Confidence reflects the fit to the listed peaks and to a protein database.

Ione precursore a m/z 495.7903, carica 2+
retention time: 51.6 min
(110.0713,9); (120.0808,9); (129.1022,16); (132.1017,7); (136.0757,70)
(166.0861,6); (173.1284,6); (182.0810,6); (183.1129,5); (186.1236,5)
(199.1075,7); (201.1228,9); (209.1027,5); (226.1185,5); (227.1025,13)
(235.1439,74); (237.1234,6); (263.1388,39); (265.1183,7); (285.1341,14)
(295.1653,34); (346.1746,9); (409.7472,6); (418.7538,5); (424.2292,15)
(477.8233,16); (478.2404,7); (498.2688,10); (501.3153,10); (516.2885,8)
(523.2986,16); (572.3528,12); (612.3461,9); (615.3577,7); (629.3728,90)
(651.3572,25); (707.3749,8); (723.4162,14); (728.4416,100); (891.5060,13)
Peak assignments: 132.1017 = y1+; 136.0757 = immonium Y; 235.1439 = a2+; 263.1388 = b2+; 501.3153 = y4+; 572.3528 = y5+; 612.3461 = y6-NH3+; 629.3728 = y6+; 728.4416 = y7+; 891.5060 = y8+
Proposed peptides:
1) VYVGAVNRI (90%)
2) VYVGAINRV (5%)
More than one sequence is compatible with the scan.
Theoretical neutral mass: 989.5658 Da; Precursor mass error: +0.2 ppm; Intensity explained: 58%; From protein: Plexin-A1 (PLXNA1, Q9UIW2); Location: 63-71; Stretches of unproven order: V6-R8

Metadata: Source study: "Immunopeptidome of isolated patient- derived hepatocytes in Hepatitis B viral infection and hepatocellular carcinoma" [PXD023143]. Sampled organism(s): Homo sapiens. Recorded for this sample: extract: HLA-I bound peptides (immunoprecipitation). Sample preparation did not include digestion with a protease. Spectra from Orbitrap Fusion Lumos, fragmentation method HCD.